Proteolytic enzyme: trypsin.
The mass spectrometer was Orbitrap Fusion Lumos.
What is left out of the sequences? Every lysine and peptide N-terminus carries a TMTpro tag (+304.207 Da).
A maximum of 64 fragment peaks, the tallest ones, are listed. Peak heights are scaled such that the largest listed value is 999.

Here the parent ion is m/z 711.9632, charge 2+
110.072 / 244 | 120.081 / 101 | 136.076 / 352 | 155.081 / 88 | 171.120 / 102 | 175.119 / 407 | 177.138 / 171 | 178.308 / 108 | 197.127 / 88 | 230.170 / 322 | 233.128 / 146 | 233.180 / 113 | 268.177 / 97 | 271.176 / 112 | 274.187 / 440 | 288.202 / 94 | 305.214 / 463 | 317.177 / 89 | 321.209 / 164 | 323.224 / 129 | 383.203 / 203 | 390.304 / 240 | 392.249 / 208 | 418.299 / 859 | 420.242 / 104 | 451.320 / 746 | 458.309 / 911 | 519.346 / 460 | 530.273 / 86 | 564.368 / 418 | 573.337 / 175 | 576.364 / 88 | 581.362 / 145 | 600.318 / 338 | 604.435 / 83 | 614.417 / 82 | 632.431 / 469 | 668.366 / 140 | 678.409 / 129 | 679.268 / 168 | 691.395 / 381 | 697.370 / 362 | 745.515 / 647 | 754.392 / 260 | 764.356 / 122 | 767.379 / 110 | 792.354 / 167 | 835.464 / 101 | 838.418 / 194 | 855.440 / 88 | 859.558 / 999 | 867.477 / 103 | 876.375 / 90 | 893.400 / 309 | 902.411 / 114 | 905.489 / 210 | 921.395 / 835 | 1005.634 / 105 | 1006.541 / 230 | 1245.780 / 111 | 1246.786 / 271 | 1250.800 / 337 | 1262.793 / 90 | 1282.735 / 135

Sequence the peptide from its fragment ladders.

Given a precursor m/z of 711.9632 and a charge of 2+, the neutral mass equals 1421.912 Da.

The y ladder begins at 19.018 (water plus a proton) and is read from the C-terminus:
y1 451.320: +432.302 = K(+304.21)
y2 564.368: +113.048 = P(+15.99)
y3 678.409: +114.041 = N
y? 1005.634: +327.225 = an unassigned stretch
The whole peptide (MH+) lies 417.29 above the last y ion, matching L/I with the terminal +304.21

b ladder, starting at 1.007 for a proton, read from the N-terminus:
b1 418.299: +417.292 = L/I with the terminal +304.21
b2 519.346: +101.047 = T
b3 632.431: +113.085 = L/I
b4 745.515: +113.084 = L/I
b5 859.558: +114.043 = N
Step from the last b ion to MH+ less water: 545.35 = an unassigned stretch

For the matched peptide, LTLLNP(+15.99)K, the calculated mass is 1421.910 Da. The masses do not tell L from I, so that choice is not read from the ladders.

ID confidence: high, 90%
Fragment ions: 859.558: b5; 418.299: b1; 451.320: y1; 745.515: b4; 632.431: b3; 305.214: tag ion; 519.346: b2; 564.368: y2; 390.304: a1; 678.409: y3; 1005.634: y6; 604.435: a3; 614.417: b3-H2O